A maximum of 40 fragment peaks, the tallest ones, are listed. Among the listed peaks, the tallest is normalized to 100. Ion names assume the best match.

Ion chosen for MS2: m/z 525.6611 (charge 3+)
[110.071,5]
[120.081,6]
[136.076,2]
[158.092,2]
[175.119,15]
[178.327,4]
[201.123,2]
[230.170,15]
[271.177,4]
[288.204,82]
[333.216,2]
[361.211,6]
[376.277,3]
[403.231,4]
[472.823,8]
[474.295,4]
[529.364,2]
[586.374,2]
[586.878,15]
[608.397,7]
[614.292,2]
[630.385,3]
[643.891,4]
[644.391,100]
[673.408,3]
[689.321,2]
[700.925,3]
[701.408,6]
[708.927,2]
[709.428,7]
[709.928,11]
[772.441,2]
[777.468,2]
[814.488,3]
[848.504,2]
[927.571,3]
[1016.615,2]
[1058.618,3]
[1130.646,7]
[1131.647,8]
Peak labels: y1-NH3 (158.09); y1 (175.12); intact tag (230.17); y2-NH3 (271.18); y2 (288.20); a1 (333.22); b1 (361.21); y3 (403.23); b4(2+) (472.82); b2 (474.30); b5(2+) (529.36); internal-K(tmt)ID (586.37); b6(2+) (586.88); b7(2+) (644.39); internal-K(tmt)IDD (701.41)
Interpretation: (tmt)-MILK(tmt)IDDIR
Certainty: 0.99
Alternatives: nothing close
Error: -1.1 ppm
Explained intensity: 73%
Backbone bonds with an ion: 7 of 8
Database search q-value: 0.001
Species: Homo sapiens
Neutral mass: 1573.961 Da
Stretches of unproven order: L3-K4

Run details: organism=Homo sapiens. Recorded for this sample: material: cultured cells. The peptides result from digestion with trypsin. Recorded with HCD fragmentation (instrument: Orbitrap Fusion Lumos).